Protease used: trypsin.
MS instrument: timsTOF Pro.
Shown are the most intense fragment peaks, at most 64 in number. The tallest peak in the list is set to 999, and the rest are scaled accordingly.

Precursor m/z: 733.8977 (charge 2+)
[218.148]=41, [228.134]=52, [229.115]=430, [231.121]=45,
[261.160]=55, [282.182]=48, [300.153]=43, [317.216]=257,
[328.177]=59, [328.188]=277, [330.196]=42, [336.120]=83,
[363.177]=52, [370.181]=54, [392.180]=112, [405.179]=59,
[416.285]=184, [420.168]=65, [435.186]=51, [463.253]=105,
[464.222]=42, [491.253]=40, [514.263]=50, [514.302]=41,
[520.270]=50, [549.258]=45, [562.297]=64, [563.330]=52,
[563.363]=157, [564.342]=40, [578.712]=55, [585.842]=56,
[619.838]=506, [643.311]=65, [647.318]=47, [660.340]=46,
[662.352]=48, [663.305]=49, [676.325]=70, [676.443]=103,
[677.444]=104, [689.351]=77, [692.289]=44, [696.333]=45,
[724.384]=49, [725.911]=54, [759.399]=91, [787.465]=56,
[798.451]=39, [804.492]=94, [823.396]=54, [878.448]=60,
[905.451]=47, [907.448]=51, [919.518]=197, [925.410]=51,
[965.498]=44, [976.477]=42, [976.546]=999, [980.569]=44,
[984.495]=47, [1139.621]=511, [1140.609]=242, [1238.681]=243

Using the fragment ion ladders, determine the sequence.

The precursor, m/z 733.8977 with charge state 2+, has neutral mass 1465.781 Da.

Reading the y ions from the C-terminus, with water plus a proton (19.018) as the start:
y2 218.148: +199.130 = tentatively A + K, order unknown
y3 317.216: +99.068 = V
y4 416.285: +99.069 = V
y5 563.363: +147.078 = F
y6 676.443: +113.080 = L/I
y7 804.492: +128.049 = Q
y8 919.518: +115.026 = D
y9 976.546: +57.028 = G
y10 1139.621: +163.075 = Y
y11 1238.681: +99.060 = V
Gap between the last y ion and the whole peptide (MH+): 228.11 = tentatively D + L/I, or E + V, or M + P, order unknown

Here is the b series, read from the N-terminus and starting from a proton (1.007):
b2 229.115: +228.108 = tentatively D + L/I, or E + V, or M + P, order unknown
b3 328.188: +99.073 = V
b4 491.253: +163.065 = Y
b6 663.305: +172.052 = tentatively D + G, order unknown

Reading, N- to C-terminus: [228.108 Da]VYGDQLFVV[199.130 Da] (unresolved stretches are given as masses). L = Leu or Ile.

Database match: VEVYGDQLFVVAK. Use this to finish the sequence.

The gap of 228.108 is VE, calculated 228.111.
The gap of 199.130 is AK, calculated 199.132.
The whole peptide comes to 1465.782 Da, against 1465.781 measured.

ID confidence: 0.85
Alternatives: IDVYGDQLFVVAK [0.15]
Ions assigned under the best match:
ion	m/z
y9	976.546
y10	1139.621
y11 2+	619.838
b2	229.115
b3	328.188
y3	317.216
y11	1238.681
y8	919.518
y4	416.285
y5	563.363
int(EVY)	392.180
a4	463.253
y6	676.443
y7	804.492
int(YGD)	336.120
y7-NH3	787.465
int(LF)	261.160
int(VYGD)	435.186
b6	663.305
y2	218.148
b4	491.253